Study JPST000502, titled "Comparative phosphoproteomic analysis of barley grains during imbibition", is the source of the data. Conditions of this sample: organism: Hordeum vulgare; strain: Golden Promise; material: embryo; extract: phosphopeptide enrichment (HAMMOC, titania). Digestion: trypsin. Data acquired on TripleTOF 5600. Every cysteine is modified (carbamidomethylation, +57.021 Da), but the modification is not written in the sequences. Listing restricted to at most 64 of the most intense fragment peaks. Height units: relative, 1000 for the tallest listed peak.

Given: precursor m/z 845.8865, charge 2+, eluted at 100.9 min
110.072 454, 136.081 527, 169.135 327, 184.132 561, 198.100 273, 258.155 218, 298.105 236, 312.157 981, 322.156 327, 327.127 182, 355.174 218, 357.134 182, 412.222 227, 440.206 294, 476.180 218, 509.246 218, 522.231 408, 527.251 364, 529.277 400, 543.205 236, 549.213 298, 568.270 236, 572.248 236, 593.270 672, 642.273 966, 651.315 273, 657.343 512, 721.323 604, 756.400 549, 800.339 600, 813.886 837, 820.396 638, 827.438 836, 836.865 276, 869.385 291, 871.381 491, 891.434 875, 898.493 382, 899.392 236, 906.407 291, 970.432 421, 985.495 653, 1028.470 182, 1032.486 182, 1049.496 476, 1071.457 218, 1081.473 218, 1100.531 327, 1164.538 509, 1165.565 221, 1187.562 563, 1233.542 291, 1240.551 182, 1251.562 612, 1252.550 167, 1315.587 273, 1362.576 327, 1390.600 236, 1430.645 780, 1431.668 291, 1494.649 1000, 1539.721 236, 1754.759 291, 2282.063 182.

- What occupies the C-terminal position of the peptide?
  Arginine, symbol R.

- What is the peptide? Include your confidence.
  PVDQSDSAAVQAAEM(+15.99)R 99%

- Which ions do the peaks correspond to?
  y14 = 1494.65 | b3 = 312.16 | b6 = 642.27 | y8 = 891.43 | parent-CH4SO++ = 813.89 | y8-CH4SO = 827.44 | y14-CH4SO = 1430.65 | y5 = 593.27 | y7 = 820.40 | y12 = 1251.56 | y6 = 721.32 | b8 = 800.34 | y12-CH4SO = 1187.56 | y7-CH4SO = 756.40 | y11 = 1164.54 | b9 = 871.38 | y10 = 1049.50 | b10 = 970.43 | y4 = 522.23 | b5 = 527.25 | a2 = 169.14 | y2 = 322.16 | y11-CH4SO = 1100.53 | y13-NH3 = 1362.58 | b4 = 440.21 | y12-H2O = 1233.54 | a4 = 412.22 | y2-CH4SO = 258.16 | b11-NH3 = 1081.47 | y10-NH3 = 1032.49

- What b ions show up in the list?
  b3, b4, b5, b6, b8, b9 and b10.

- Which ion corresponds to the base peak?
  Peak m/z 1494.649 -> y14: the last 14 residues (DQSDSAAVQAAEMR), charge 1+.

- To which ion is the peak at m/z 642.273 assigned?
  At m/z 642.273 the ion is b6, which denotes the first 6 residues (PVDQSD), charge 1+.

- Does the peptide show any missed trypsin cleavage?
  No missed cleavages.